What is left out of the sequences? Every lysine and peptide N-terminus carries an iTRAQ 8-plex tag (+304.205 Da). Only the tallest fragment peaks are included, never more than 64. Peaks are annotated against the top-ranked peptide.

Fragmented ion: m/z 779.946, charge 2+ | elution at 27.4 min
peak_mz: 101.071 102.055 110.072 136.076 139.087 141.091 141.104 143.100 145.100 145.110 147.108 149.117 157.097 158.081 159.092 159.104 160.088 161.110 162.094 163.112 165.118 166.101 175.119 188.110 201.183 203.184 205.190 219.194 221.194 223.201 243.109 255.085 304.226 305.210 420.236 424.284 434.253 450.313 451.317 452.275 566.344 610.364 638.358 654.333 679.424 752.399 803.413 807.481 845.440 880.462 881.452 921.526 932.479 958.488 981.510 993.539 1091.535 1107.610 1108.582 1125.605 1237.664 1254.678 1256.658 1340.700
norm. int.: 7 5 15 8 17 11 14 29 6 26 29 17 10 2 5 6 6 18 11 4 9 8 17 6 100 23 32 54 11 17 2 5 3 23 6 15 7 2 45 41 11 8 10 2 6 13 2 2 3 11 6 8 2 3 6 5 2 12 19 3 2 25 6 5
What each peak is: 101.071 imm. Q; 159.092 imm. W; 305.210 tag ion; 424.284 a1; 451.317 y1; 452.275 b1; 566.344 y2; 610.364 a2; 638.358 b2; 679.424 y3; 752.399 b3; 807.481 y4; 880.462 b4; 921.526 y5; 993.539 b5; 1091.535 b6-NH3; 1107.610 y6; 1108.582 b6
Top candidate: FWNQLDK, probability 99%
Formula: C59[13C]14H111N17[15N]2O18; Monoisotopic mass: 1557.8765 Da; Bond coverage: 6 of 6; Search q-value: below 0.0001; Observed mass: 1557.877 Da; Residues the ladder does not order: none

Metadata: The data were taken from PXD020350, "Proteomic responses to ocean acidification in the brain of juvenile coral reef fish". The specimen is from Acanthochromis polyacanthus. Recorded for this sample: material: whole brain; time: juvenile, 5 weeks old; extract: protein, tryptic peptides, SCX fractionated; mixed channels: control and elevated CO2 (short-term, long-term, inter-generational) for sensitive and tolerant parental phenotypes. The sample was digested using trypsin. Spectra from Q Exactive HF.